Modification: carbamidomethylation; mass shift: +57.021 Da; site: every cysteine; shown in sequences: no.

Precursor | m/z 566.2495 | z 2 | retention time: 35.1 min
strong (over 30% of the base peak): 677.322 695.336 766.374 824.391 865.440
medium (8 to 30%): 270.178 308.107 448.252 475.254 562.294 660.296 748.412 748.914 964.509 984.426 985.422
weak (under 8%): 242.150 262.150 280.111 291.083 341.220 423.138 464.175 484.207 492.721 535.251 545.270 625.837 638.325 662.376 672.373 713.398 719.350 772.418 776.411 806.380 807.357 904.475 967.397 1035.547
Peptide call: FCFDNSVSR
Probability: 99%
Alternative assignments: none close
Modified residues: only the fixed ones | Calculated monoisotopic mass: 1130.4815 Da | Mass error: +2.6 ppm | Intensity explained: 53% | Bond coverage: 6 of 8 | Precursor neutral mass: 1130.484 Da | Residues the ladder does not order: S6-V7, S8-R9
Peak assignments:
y_2: 262.150
a_2: 280.111
b_2: 308.107
y_4: 448.252
internal-FDNS: 464.175
y_5-NH3: 545.270
y_5: 562.294
y_6-NH3: 660.296
y_6: 677.322
y_7-H2O: 806.380
y_7-NH3: 807.357
y_7: 824.391
y_8-NH3: 967.397
y_8: 984.426
y_8 iso1: 985.422

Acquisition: The sample was prepared from Adineta vaga. The sample: material: whole animal soluble protein extract. Digestion protease: trypsin. Mass spectrometer used: timsTOF Pro.